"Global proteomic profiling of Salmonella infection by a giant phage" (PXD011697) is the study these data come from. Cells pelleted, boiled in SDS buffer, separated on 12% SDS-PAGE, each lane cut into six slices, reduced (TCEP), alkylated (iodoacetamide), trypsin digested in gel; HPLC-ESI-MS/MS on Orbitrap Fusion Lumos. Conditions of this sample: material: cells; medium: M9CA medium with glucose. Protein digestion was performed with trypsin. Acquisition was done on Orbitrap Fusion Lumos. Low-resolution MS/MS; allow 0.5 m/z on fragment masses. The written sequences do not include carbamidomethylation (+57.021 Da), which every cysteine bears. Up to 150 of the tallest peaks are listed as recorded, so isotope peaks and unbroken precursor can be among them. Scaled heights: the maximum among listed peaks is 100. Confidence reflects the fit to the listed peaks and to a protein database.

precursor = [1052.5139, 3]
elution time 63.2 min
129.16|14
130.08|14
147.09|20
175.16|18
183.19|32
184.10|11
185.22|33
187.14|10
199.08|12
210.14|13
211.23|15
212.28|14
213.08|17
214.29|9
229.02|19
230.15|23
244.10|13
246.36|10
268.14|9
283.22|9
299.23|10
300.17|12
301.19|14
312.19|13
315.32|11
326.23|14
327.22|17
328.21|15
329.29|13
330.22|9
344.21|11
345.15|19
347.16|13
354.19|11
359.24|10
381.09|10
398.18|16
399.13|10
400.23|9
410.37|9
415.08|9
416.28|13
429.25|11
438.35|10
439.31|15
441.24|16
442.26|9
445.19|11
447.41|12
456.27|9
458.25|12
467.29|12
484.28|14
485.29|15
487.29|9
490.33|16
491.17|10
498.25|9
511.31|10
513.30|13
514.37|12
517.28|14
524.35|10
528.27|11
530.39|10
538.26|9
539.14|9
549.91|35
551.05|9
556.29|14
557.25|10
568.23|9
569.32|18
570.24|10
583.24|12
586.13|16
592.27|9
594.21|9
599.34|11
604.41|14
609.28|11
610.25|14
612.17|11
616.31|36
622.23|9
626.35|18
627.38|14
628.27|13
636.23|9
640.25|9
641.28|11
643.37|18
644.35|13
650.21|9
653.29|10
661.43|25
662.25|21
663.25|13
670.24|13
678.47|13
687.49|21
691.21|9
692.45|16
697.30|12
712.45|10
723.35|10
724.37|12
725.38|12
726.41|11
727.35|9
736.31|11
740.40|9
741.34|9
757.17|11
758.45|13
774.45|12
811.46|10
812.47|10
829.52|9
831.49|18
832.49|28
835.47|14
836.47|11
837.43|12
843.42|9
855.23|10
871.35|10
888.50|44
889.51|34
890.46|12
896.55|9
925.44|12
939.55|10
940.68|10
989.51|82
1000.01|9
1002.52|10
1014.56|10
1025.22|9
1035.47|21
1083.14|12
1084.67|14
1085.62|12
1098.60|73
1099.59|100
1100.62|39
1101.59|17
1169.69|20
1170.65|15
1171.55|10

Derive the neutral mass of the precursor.
Neutral mass = 3 × (m/z − 1.00728) = 3154.520 Da.

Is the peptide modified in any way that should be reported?
Yes; methylation on E27.

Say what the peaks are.
y1 147.09; y3 347.16; y4 490.33; y5 604.41; y6 661.43; y7 774.45; y8 831.49; y9 888.50; y11 1098.60; y11(2+) 549.91; y12 1169.69; b6 643.37; y1-H2O 129.16; b5-H2O 511.31; b6-NH3 626.35; a2 185.22; a3 300.17; y12 isotope 1170.65

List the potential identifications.
IVDSNNNAQQNNTQTQDTAPLGGLGNE[Methyl]TVK (90%)

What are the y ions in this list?
y1, y3, y4, y5, y6, y7, y8, y9, y11 and y12.